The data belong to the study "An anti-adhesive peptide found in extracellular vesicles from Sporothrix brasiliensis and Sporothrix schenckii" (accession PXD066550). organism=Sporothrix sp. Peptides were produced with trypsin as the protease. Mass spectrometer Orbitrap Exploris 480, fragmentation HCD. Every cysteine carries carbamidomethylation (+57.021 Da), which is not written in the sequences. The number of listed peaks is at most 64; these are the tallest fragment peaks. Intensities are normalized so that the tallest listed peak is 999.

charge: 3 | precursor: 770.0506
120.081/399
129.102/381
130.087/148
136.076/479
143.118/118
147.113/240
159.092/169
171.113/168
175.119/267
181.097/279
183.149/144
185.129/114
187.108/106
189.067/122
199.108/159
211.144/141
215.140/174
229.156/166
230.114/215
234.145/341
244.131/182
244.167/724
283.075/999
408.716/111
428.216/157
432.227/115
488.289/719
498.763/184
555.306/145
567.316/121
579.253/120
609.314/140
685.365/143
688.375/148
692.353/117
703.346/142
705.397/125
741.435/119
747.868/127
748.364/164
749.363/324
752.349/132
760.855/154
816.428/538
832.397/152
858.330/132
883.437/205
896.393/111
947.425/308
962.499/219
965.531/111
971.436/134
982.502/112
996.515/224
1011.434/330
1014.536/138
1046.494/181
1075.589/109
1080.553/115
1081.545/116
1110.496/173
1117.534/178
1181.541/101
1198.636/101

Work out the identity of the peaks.
136.076 immonium Y, 175.119 y1, 183.149 a2, 211.144 b2, 432.227 y3, 579.253 y4, 685.365 y6-CH4SO, 688.375 b7, 692.353 y5, 749.363 y6, 816.428 b8, 832.397 y7-CH4SO, 896.393 y7, 947.425 y8-CH4SO, 996.515 b10-H2O, 1011.434 y8, 1014.536 b10, 1046.494 y9-CH4SO, 1110.496 y9, 1117.534 y10-CH4SO, 1181.541 y10, 1198.636 b12

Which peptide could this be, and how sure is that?
IPSAVGYQPTLAVDM[+15.9949]GLM[+15.9949]QER
Assignment confidence: 0.99
Lower-ranked matches: none close

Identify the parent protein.
ATP synthase subunit beta (ATP2, A0ABP0BD72, Sporothrix eucalyptigena), residues 312 to 332; the same sequence is also encoded elsewhere (other genes: 1).

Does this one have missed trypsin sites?
Missed sites: 0.